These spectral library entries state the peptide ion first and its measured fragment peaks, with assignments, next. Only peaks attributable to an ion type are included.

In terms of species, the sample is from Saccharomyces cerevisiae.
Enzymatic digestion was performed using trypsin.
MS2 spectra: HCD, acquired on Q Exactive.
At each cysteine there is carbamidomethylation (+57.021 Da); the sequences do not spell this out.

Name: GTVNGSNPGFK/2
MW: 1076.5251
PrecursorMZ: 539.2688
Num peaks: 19
84.081 69 imm K-NH3
87.055 16 imm N
120.081 92 imm F
129.102 67 y1-H2O
130.085 36 y1-NH3
131.081 29 a2
141.065 20 b2-H2O
147.112 75 y1
159.076 33 b2
240.133 56 b3-H2O
294.183 14 y2
302.147 6 int. PGF
448.253 100 y4
562.299 17 y5
649.329 13 y6
706.350 77 y7
803.366 24 y8-NH3
820.388 80 y8
919.461 13 y9
Match probability: 0.99

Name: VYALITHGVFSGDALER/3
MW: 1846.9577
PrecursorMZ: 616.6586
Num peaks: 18
136.076 100 imm Y
175.117 17 y1
235.143 91 a2
263.139 42 b2
334.175 23 b3
348.189 11 int. YAL
488.287 30 y4
594.295 35 y11++
644.818 18 y12++
660.330 22 y6
747.354 27 y7
757.906 9 y14++
793.427 46 y15++
874.946 12 y16++
894.432 55 y8
993.520 20 y9
1050.522 89 y10
1187.587 25 y11
Match probability: 0.99

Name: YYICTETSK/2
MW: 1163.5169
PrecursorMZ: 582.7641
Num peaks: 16
84.045 6 imm E-H2O
84.081 17 imm K-NH3
86.096 58 imm L/I
102.055 10 imm E
129.102 15 y1-H2O
130.085 6 y1-NH3
133.042 3 imm C(cam)
136.076 100 imm Y
147.112 13 y1
234.144 3 y2
299.137 62 a2
327.132 18 b2
335.191 12 y3
565.283 6 y5
725.306 19 y6
838.395 27 y7
Match probability: 0.99

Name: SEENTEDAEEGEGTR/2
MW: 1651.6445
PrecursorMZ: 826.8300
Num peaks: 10
175.118 27 y1
189.086 22 a2
217.081 59 b2
333.186 29 y3
519.244 73 y5
648.294 96 y6
777.335 51 y7
848.364 57 y8
963.395 100 y9
1092.434 46 y10
Match probability: 0.99

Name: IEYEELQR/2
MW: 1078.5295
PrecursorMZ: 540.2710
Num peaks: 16
84.045 4 imm E-H2O
86.097 100 imm L/I
101.071 5 imm Q
102.055 6 imm E
136.075 13 imm Y
158.092 4 y1-NH3
175.118 13 y1
215.138 23 a2
243.133 14 b2
265.118 3 int. EY-CO
293.112 4 int. EY
416.260 6 y3
545.304 7 y4
674.349 8 y5
837.408 24 y6
966.443 4 y7
Match probability: 0.99